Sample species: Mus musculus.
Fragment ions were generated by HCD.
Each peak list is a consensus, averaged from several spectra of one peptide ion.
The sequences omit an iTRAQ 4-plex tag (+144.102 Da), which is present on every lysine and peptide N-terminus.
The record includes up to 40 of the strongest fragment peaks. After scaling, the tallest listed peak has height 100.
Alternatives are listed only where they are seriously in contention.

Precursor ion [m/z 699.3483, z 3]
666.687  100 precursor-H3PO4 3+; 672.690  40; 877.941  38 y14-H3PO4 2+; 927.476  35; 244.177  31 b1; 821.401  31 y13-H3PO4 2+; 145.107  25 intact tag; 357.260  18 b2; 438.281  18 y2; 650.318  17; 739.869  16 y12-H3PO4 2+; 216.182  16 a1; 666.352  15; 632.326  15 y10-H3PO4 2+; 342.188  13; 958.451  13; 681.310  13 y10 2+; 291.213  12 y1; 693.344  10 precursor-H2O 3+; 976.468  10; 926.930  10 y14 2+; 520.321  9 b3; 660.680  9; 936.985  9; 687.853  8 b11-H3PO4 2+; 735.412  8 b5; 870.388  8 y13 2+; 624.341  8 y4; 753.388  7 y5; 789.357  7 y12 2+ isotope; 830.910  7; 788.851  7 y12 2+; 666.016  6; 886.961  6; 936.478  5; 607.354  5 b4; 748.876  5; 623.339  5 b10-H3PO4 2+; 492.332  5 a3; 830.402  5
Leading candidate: VIYSQPSTRS[+79.9663]EGEFK - 60%; or VIYSQPS[+79.9663]TRSEGEFK - 25%; or VIYSQPST[+79.9663]RSEGEFK - 10%
Protein match: Junctional adhesion molecule A (F11r, O88792); Protein's organism: Mus musculus